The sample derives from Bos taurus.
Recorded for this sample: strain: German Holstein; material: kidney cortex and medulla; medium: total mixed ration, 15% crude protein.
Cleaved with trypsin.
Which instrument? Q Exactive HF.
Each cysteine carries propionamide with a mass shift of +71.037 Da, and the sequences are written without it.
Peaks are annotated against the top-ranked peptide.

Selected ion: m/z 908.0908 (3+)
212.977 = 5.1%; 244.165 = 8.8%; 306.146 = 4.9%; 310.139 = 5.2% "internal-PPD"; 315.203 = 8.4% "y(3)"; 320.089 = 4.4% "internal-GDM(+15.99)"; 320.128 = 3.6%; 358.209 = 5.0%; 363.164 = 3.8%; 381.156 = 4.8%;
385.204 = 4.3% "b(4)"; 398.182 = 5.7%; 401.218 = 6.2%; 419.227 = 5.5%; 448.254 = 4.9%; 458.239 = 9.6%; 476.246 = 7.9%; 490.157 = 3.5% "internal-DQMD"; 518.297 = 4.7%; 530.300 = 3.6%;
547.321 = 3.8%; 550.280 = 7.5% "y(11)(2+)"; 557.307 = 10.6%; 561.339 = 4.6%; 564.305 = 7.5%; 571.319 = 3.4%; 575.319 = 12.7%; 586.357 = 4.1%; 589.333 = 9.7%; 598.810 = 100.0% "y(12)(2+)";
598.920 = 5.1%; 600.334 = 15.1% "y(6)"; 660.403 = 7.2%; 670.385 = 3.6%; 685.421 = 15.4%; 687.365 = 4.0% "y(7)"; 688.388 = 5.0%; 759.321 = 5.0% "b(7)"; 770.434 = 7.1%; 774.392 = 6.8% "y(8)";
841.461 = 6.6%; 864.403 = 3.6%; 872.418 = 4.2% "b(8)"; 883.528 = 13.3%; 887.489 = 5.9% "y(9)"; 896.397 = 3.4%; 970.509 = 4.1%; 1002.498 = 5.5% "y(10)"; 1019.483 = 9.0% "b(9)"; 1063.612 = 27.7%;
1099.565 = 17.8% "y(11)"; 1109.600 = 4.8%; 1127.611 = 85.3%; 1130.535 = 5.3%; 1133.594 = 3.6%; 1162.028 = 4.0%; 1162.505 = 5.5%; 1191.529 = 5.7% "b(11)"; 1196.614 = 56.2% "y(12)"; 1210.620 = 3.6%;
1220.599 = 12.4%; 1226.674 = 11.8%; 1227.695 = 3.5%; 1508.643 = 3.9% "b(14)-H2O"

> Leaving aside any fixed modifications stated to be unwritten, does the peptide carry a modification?
Yes, the peptide carries oxidation on M12.

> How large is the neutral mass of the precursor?
It comes to 2721.251 Da, via (m/z − 1.00728) × 3.

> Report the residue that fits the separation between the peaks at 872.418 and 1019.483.
Subtraction gives 147.065, which matches the residue mass of phenylalanine (F) (147.068).

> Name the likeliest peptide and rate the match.
LGVDQMDLFGDM(+15.99)STPPDLSSPTSPAK (99%)
Likely also present: GISAFLVPM(+15.99)PTPGLTLGK (2+, m/z 908.01): 476.246 b(5) | 589.333 b(6) | 685.421 y(7) | 883.528 y(9) | 1127.611 y(11) | 1226.674 y(12)